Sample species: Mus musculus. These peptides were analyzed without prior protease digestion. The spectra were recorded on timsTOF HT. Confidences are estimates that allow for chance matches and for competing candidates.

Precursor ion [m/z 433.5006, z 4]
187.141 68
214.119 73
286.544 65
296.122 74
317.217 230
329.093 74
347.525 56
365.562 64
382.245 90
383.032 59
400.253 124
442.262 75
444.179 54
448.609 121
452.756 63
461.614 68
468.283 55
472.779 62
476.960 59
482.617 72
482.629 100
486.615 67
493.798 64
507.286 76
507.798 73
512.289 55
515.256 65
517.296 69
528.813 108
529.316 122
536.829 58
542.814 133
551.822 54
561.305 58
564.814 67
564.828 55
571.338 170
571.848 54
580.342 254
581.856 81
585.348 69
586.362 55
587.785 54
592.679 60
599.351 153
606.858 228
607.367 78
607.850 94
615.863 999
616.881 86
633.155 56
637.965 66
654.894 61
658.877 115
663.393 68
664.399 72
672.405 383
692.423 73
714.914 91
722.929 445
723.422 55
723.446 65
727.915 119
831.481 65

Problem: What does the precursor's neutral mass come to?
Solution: 1729.973 Da [(m/z − 1.00728) × 4].

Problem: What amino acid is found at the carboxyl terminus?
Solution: Lysine, symbol K.

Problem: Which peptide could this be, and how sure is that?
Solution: (ac)-MLTLASKLKRDDGLK
Conf.: 0.99

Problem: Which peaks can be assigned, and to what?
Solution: 615.863 = y11++, 722.929 = y13++, 672.405 = y12++, 580.342 = y10++, 317.217 = y3+, 606.858 = y11-H2O++, 571.338 = y10-H2O++, 400.253 = internal LASK, 448.609 = y12+++, 663.393 = y12-H2O++, 515.256 = internal KRDD, 831.481 = y7+, 472.779 = y8++, 536.829 = y9++

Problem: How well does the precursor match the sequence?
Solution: Compared with the calculated m/z (433.5013), the error amounts to -1.6 ppm.

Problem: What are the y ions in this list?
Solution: y3, y7, y8, y9, y10, y11, y12 and y13.